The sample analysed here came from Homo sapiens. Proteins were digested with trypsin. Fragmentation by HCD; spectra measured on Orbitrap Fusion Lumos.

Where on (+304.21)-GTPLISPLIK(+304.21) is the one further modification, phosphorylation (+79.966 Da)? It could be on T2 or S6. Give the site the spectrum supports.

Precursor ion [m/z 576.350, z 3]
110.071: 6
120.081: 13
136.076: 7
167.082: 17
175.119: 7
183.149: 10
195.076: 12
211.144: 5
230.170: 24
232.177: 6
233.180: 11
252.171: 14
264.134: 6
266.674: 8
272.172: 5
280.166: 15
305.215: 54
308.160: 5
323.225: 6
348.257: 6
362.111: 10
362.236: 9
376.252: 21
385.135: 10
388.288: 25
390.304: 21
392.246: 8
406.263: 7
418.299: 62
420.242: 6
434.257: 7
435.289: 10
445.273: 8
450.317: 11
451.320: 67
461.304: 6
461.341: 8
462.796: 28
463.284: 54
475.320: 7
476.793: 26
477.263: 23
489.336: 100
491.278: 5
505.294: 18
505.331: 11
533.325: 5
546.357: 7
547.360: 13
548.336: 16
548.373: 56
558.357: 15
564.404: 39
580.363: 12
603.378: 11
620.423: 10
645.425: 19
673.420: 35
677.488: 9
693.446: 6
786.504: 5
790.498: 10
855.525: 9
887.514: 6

The observation of b2 at 463.284, b4 at 673.420 and b5 at 786.504 is consistent with S6 and inconsistent with T2. The site is S6: (+304.21)-GTPLIS(+79.97)PLIK(+304.21).

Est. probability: 99%
Ions assigned: 305.215 (intact tag) | 362.236 (b1) | 435.289 (a2) | 445.273 (b2-18) | 451.320 (y1) | 463.284 (b2) | 564.404 (y2) | 645.425 (a4) | 673.420 (b4) | 677.488 (y3) | 786.504 (b5) | 855.525 (b6-98)